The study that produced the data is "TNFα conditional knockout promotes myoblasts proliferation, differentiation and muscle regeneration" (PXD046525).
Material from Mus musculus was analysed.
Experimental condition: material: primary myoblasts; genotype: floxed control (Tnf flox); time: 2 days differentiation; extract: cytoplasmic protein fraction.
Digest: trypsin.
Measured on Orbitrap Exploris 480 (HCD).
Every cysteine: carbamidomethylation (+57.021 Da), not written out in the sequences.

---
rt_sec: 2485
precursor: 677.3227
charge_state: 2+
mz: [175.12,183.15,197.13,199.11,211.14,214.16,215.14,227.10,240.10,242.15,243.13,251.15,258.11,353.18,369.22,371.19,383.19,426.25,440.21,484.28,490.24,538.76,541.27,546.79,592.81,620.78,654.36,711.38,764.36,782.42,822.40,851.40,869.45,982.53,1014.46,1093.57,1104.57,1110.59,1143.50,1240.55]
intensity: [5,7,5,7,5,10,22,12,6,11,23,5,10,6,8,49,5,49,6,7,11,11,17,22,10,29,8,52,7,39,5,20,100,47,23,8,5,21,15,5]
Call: LPEYSSEEIMR 99%
Mods: none
Chemical formula: C58H92N14O21S
Mass error: +1.9 ppm
Share of listed intensity explained: 17%
Backbone bonds with an ion: 6 of 10
Species: Mus musculus
Measured neutral mass: 1352.631 Da
Order not shown by the fragments: S6-M10
Peak assignments: y(10)^2+ 620.78, y(8) 1014.46, y(7) 851.40, y(9) 1143.50, y(6) 764.36, a(2) 183.15, y(1) 175.12, b(2) 211.14, y(10) 1240.55
Apparently also in the isolation window: LEQLSAGLDGPPR/2 at m/z 676.86, with b(2) 243.13, y(3) 369.22, b(3) 371.19, y(4) 426.25, y(5) 541.27, y(6) 654.36, y(7) 711.38, y(8) 782.42, y(9) 869.45, y(10) 982.53, y(11) 1110.59